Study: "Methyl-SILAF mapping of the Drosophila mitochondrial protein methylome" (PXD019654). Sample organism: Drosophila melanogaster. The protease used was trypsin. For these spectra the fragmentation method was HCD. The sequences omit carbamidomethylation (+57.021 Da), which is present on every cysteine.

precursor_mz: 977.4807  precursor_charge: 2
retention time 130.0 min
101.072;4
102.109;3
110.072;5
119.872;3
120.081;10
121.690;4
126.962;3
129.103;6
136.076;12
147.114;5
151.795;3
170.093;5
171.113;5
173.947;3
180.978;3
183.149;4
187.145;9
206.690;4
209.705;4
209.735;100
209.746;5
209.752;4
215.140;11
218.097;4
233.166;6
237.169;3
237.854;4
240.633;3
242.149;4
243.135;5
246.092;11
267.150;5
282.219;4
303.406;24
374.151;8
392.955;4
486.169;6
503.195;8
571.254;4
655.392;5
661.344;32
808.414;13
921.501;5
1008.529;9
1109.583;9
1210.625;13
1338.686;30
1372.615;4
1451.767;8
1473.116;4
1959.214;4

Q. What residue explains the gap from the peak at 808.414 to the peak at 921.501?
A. Gap: 113.087 | Match: leucine or isoleucine (L/I) | Residue mass: 113.084

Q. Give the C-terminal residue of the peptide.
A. Arginine, symbol R.

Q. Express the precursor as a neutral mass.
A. That works out to 1952.947 Da: (m/z − 1.00728) × 2.

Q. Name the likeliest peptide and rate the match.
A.
  NMGAEIGATTSLFPFNQR | 99%

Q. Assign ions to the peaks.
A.
- imm Q, 101.072
- imm F, 120.081
- a2, 218.097
- internal-IGA, 242.149
- b2, 246.092
- b4, 374.151
- b5-NH3, 486.169
- b5, 503.195
- y5, 661.344
- y6, 808.414
- y7, 921.501
- y8, 1008.529
- y9, 1109.583
- y10, 1210.625
- y12, 1338.686
- y13, 1451.767

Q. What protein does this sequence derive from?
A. Aconitate hydratase, mitochondrial (mAcon1, Q9VIE8), residues 292 to 309.